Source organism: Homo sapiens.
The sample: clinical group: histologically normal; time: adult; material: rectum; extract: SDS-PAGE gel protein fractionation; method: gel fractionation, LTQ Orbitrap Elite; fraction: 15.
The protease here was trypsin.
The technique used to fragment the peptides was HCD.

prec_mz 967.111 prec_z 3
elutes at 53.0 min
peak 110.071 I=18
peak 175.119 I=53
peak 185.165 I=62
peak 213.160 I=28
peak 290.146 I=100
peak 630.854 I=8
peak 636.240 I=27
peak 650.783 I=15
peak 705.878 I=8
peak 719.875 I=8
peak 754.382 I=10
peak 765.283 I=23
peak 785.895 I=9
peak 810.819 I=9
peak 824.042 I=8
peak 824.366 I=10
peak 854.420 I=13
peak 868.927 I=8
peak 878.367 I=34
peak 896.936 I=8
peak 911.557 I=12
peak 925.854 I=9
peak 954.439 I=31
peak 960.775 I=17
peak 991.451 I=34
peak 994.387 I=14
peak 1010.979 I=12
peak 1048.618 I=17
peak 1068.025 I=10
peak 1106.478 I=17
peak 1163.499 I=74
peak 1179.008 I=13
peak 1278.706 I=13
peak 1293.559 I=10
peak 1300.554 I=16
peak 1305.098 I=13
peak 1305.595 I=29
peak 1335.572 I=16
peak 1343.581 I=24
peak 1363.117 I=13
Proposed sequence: (ac)-LVTDLTKVHTEC(cam)C(cam)HGDLLEC(cam)ADDR - 75%; LVTDLTK(ac)VHTEC(cam)C(cam)HGDLLEC(cam)ADDR - 15%
Same sequence; the site is what is uncertain.
Protein match: Albumin (ALB, P02768)
Protein positions: 258-281
Measured neutral mass: 2898.311 Da
Peak labels, assuming the first:
175.119,y1
290.146,y2
636.240,y5
765.283,y6
878.367,y7
991.451,y8
1106.478,y9
1163.499,y10
1300.554,y11
650.783,y11^2+
810.819,y13^2+
925.854,y15^2+
994.387,y16^2+
1068.025,b18^2+
1305.595,b22^2+
110.071,Imm-H